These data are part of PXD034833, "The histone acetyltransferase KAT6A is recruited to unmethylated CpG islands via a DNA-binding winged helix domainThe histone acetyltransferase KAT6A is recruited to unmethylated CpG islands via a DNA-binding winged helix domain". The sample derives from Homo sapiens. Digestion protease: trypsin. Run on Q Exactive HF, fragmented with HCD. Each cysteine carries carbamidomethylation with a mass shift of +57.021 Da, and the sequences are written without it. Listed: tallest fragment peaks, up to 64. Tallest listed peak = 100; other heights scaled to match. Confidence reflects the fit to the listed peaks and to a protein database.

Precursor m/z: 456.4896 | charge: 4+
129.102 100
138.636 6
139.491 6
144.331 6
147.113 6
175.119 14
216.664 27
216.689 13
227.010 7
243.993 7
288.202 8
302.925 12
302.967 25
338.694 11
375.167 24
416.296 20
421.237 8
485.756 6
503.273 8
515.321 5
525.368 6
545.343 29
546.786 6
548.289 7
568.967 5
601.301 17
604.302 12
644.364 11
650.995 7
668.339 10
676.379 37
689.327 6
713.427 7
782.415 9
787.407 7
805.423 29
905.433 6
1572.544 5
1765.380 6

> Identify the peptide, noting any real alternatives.
MKDLKDSSIEMELRK
Reliability: very high, 99%

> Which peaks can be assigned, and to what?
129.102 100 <y1-H2O>
138.636 6 <?>
139.491 6 <?>
144.331 6 <?>
147.113 6 <y1>
175.119 14 <?>
216.664 27 <?>
216.689 13 <?>
227.010 7 <?>
243.993 7 <?>
288.202 8 <?>
302.925 12 <?>
302.967 25 <?>
338.694 11 <y5++>
375.167 24 <b3>
416.296 20 <y3>
421.237 8 <?>
485.756 6 <?>
503.273 8 <y8++>
515.321 5 <?>
525.368 6 <?>
545.343 29 <y4>
546.786 6 <y9++>
548.289 7 <?>
568.967 5 <?>
601.301 17 <?>
604.302 12 <y10++>
644.364 11 <?>
650.995 7 <?>
668.339 10 <y11++>
676.379 37 <y5>
689.327 6 <?>
713.427 7 <?>
782.415 9 <y13++>
787.407 7 <y6-H2O>
805.423 29 <y6>
905.433 6 <b8>
1572.544 5 <?>
1765.380 6 <?>